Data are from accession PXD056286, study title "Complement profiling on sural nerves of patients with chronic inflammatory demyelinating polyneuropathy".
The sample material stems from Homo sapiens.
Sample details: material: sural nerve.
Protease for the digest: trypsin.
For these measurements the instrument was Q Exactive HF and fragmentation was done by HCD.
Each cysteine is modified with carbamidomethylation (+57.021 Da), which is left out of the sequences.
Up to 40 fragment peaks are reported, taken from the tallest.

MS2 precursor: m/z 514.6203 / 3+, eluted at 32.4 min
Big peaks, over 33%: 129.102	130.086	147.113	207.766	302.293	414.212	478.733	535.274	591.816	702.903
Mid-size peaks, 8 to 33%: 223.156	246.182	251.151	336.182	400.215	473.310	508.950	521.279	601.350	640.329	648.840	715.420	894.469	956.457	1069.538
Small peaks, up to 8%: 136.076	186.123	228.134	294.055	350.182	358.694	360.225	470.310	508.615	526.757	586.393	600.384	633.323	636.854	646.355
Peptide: HLREYQELLNVK
ID confidence: confident, 99%
Molecular formula: C69H112N20O20
Mass error: +1.9 ppm
Explained intensity: 70%
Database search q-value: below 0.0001
Taxon: Homo sapiens
Measured neutral mass: 1540.839 Da
Order taken from the database: R3-Y5
Interpreted peaks: 147.113 (y1), 246.182 (y2), 360.225 (y3), 473.310 (y4), 586.393 (y5), 646.355 (y10^2), 702.903 (y11^2), 251.151 (b2), 350.182 (b5^2), 414.212 (b6^2), 956.457 (b7), 478.733 (b7^2), 1069.538 (b8), 535.274 (b8^2), 591.816 (b9^2), 648.840 (b10^2), 129.102 (y1-18), 130.086 (y1-17), 526.757 (b8-17^2), 640.329 (b10-17^2), 223.156 (a2), 508.615 (p-18^3), 508.950 (p-17^3), 228.134 (int LN), 136.076 (immonium Y)